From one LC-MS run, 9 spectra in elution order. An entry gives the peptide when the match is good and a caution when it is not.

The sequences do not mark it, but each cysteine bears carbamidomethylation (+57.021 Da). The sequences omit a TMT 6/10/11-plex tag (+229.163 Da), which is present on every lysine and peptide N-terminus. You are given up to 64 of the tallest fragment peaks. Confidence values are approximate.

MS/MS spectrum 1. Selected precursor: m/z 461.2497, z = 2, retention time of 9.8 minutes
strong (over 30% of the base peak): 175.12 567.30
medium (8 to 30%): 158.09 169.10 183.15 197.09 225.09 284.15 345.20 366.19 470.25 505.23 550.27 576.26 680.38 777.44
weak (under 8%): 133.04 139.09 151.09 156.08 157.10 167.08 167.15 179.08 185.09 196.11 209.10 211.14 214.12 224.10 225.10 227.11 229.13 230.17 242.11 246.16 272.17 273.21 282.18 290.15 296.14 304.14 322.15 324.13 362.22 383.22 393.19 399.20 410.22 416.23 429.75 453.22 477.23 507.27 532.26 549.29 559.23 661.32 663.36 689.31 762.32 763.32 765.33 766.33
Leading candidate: not identified
Measured neutral mass: 920.485 Da

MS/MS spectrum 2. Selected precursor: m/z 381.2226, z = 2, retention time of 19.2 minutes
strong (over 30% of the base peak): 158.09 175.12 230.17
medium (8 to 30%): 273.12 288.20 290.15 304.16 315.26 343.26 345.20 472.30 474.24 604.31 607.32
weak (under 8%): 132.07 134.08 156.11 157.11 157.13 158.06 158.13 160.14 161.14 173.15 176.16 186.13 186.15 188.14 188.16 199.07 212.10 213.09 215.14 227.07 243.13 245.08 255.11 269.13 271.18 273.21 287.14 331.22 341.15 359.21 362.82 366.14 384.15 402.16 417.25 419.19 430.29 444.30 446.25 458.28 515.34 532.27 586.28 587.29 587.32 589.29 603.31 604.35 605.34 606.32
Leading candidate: no confident match
Measured neutral mass: 760.431 Da

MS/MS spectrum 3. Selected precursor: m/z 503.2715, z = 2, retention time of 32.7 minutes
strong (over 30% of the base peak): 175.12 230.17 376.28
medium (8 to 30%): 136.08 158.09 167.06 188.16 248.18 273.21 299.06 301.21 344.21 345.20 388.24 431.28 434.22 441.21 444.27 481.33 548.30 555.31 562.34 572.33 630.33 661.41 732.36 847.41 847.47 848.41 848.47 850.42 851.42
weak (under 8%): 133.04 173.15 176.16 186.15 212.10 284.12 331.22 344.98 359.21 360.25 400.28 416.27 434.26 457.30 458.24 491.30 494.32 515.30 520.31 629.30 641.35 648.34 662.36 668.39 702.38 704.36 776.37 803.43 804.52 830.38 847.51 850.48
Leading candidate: GIGDCVR (fair); or FGNPGER (speculative)
Measured neutral mass: 1004.528 Da
Ions assigned under the best match: imm(C(cam)) 133.04; y(1)-NH3 158.09; y(1) 175.12; cleaved tag 230.17; b(2) 400.28; y(3) 434.22; b(3) 457.30; b(4) 572.33; a(5) 704.36; b(5) 732.36

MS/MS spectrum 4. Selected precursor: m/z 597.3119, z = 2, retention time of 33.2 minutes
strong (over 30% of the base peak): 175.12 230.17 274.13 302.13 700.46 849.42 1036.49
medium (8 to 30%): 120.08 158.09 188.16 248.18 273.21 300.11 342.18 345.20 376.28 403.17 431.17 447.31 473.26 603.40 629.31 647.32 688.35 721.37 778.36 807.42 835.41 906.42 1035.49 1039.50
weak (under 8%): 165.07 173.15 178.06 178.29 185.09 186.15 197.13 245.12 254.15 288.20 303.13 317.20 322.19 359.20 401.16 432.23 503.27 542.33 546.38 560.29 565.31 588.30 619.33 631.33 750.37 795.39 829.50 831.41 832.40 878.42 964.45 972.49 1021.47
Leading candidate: DQSSMQLR (good)
PTMs: only the fixed ones | Chemical formula: C45[13C]4H85N14[15N]O17S | Share of listed intensity explained: 35% | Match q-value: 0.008 | Measured neutral mass: 1192.609 Da
Ions assigned: y(1)-NH3 158.09; y(1) 175.12; cleaved tag 230.17; y(2) 288.20; a(1) 317.20; b(1) 345.20; b(2) 473.26; b(3) 560.29; precursor-H2O²⁺ 588.30; a(4) 619.33; b(4)-H2O 629.31; b(4) 647.32; y(6) 721.37; a(5) 750.37; b(5) 778.36; y(7)-H2O 831.41; y(7)-NH3 832.40; y(7) 849.42; a(6) 878.42; b(6) 906.42

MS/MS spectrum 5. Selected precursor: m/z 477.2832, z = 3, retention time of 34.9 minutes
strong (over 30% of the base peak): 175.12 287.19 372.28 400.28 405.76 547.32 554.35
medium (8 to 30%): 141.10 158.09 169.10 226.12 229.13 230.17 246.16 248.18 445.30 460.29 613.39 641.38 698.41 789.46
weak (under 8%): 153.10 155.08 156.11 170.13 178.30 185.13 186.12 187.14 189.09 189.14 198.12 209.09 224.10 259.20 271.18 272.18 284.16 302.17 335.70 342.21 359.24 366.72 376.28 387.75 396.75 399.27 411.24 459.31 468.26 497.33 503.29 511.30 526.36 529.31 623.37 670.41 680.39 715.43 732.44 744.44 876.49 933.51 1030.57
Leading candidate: unassigned
Measured neutral mass: 1428.828 Da

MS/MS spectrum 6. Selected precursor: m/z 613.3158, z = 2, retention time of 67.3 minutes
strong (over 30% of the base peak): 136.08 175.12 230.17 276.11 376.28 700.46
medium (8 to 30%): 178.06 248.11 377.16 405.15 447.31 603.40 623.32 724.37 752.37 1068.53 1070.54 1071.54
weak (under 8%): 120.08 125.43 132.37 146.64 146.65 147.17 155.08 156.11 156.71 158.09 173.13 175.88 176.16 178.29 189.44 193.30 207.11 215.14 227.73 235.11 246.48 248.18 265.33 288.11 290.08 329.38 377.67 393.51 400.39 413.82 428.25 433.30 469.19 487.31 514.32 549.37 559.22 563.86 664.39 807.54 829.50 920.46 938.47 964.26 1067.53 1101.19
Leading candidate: no confident match
Measured neutral mass: 1224.617 Da

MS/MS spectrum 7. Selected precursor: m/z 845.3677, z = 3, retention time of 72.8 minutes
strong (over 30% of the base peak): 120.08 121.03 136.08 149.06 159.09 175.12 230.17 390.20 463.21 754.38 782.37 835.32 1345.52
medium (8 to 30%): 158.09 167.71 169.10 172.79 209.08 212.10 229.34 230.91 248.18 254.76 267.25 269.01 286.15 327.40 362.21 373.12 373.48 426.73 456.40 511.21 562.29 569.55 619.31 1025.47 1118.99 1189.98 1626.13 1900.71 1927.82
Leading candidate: CATGYWGFPNCRPCDCGAR (good)
PTMs: only the fixed ones | Chemical formula: C103[13C]4H157N32[15N]O31S4 | Share of listed intensity explained: 63% | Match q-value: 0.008 | Measured neutral mass: 2533.081 Da
Ions assigned: imm(F) 120.08; imm(Y) 136.08; y(1)-NH3 158.09; imm(W) 159.09; y(1) 175.12; int PN 212.10; cleaved tag 230.17; y(3)-NH3 286.15; a(1) 362.21; int PCD 373.12; b(1) 390.20; y(4) 463.21; b(3) 562.29; b(4) 619.31; a(5) 754.38; b(5) 782.37; y(7) 835.32; b(7) 1025.47; y(11)-NH3 1345.52

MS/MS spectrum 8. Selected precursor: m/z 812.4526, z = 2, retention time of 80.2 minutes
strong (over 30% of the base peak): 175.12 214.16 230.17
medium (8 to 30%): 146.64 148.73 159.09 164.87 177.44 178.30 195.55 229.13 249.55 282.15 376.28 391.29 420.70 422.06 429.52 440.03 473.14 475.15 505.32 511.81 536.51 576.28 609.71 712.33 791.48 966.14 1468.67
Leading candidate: not identified
Measured neutral mass: 1622.891 Da

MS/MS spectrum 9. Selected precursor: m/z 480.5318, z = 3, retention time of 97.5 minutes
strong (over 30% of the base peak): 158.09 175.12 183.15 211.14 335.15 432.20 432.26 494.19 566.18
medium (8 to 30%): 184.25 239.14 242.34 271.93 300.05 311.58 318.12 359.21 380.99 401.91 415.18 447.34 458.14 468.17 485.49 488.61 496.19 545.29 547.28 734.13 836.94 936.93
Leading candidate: no peptide assigned
Measured neutral mass: 1438.574 Da

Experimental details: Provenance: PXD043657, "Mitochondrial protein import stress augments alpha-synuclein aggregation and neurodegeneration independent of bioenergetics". The origin of the sample is Mus musculus. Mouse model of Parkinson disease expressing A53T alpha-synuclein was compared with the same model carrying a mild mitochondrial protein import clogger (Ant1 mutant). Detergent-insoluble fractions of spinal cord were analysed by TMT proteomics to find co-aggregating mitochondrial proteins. The sample: material: spinal cord, Triton X-100 insoluble fraction; extract: 0.5% Triton X-100 insoluble fraction. Digest: trypsin. Measured on Orbitrap Fusion Lumos.